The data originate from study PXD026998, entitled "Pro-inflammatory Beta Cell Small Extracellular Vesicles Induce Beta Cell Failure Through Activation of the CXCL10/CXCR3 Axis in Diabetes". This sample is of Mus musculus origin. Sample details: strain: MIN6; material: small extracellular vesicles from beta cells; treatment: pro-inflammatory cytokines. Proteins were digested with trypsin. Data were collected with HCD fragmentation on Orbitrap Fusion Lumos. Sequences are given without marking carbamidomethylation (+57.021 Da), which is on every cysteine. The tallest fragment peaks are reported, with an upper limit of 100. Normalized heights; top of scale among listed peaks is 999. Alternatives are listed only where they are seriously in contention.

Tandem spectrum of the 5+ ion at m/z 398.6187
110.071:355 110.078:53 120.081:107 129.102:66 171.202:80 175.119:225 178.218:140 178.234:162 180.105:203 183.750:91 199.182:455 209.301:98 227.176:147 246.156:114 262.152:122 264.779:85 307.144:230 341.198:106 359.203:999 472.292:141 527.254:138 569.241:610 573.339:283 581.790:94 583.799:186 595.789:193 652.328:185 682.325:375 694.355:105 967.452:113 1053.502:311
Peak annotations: 110.071 immonium H, 175.119 y1, 180.105 y3(2+), 262.152 y2, 341.198 y3-H2O, 359.203 y3, 472.292 y4, 573.339 y5, 583.799 b10(2+), 652.328 b11(2+)
Ranked matches:
1. ISDLHRESIDHLTIPSR (90%)
Modifications: none; Elemental formula: C85H141N27O28; Matched intensity: 43%; Taxon: Mus musculus; Observed mass: 1988.057 Da; Stretches of unproven order: I1-D10